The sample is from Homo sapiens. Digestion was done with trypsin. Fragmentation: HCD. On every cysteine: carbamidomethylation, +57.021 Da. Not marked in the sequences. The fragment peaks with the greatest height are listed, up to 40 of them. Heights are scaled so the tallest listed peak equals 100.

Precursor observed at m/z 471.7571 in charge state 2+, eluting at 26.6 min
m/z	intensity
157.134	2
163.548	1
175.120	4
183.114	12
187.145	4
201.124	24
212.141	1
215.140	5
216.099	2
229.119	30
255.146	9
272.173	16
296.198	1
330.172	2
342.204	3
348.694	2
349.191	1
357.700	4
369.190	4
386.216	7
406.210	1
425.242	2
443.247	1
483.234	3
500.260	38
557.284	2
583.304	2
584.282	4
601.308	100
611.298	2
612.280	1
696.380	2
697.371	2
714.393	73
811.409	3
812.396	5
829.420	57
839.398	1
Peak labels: 175.120 -> y1 | 272.173 -> y2 | 386.216 -> y3 | 500.260 -> y4 | 601.308 -> y5 | 714.393 -> y6 | 357.700 -> y6++ | 829.420 -> y7 | 229.119 -> b2 | 342.204 -> b3 | 443.247 -> b4 | 255.146 -> y2-NH3 | 369.190 -> y3-NH3 | 483.234 -> y4-NH3 | 584.282 -> y5-NH3 | 696.380 -> y6-H2O | 697.371 -> y6-NH3 | 348.694 -> y6-H2O++ | 349.191 -> y6-NH3++ | 811.409 -> y7-H2O | 812.396 -> y7-NH3 | 406.210 -> y7-H2O++ | 425.242 -> b4-H2O | 201.124 -> a2 | 187.145 -> internal IT-CO | 215.140 -> internal IT | 216.099 -> internal TN
Possible sequences:
  LDITNNPR (0.99)
Modifications: none; Molecular formula: C39H67N13O14; Monoisotopic mass: 941.4930 Da; Share of listed intensity explained: 93%; Backbone bonds with an ion: 7 of 7; Precursor neutral mass: 941.500 Da; Residues the ladder does not order: none